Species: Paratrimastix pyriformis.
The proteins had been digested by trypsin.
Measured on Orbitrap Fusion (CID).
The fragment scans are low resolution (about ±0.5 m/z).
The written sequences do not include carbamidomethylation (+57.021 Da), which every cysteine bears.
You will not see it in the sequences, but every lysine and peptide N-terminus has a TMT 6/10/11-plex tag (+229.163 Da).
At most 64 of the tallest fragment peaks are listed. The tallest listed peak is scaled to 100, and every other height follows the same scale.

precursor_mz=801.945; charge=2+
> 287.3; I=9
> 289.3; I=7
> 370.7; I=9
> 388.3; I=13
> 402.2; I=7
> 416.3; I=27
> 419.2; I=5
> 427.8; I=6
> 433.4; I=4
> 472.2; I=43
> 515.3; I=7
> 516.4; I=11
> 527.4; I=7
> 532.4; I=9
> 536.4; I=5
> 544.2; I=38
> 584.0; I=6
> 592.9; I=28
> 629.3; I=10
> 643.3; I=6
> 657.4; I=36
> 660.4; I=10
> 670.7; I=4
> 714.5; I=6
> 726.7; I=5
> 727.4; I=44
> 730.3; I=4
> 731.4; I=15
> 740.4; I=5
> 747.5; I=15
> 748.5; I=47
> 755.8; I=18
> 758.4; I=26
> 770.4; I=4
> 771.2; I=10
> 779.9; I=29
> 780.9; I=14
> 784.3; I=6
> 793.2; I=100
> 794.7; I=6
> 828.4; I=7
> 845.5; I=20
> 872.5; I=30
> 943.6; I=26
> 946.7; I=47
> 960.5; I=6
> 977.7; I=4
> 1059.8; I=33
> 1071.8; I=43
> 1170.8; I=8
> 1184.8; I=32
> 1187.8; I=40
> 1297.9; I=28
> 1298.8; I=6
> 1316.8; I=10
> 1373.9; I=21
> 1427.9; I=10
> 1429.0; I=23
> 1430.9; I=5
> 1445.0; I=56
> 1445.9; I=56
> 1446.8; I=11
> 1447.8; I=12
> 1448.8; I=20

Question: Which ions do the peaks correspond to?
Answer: 419.2 y3, 532.4 y4, 660.4 y5, 731.4 y6, 845.5 y7, 946.7 y8, 1059.8 y9, 1187.8 y10, 1316.8 y11, 287.3 b1, 416.3 b2, 544.2 b3, 657.4 b4, 758.4 b5, 872.5 b6, 943.6 b7, 1071.8 b8, 1184.8 b9, 1297.9 b10, 1429.0 b11, 289.3 y2-17, 402.2 y3-17, 643.3 y5-17, 714.5 y6-17, 1170.8 y10-17, 527.4 b3-17, 740.4 b5-18, 388.3 a2, 516.4 a3, 629.3 a4, 793.2 parent-18^2+

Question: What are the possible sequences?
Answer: {"GEQLTNAQLLMR": "99%"}

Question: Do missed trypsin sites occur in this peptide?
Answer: No missed cleavages.

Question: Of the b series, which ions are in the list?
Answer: b1, b2, b3, b4, b5, b6, b7, b8, b9, b10 and b11.

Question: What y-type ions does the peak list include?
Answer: y3, y4, y5, y6, y7, y8, y9, y10 and y11.

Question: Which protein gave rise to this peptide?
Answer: Rubisco LSMT substrate-binding domain-containing protein (PAPYR_4681, A0ABQ8UNT8), residues 266 to 277.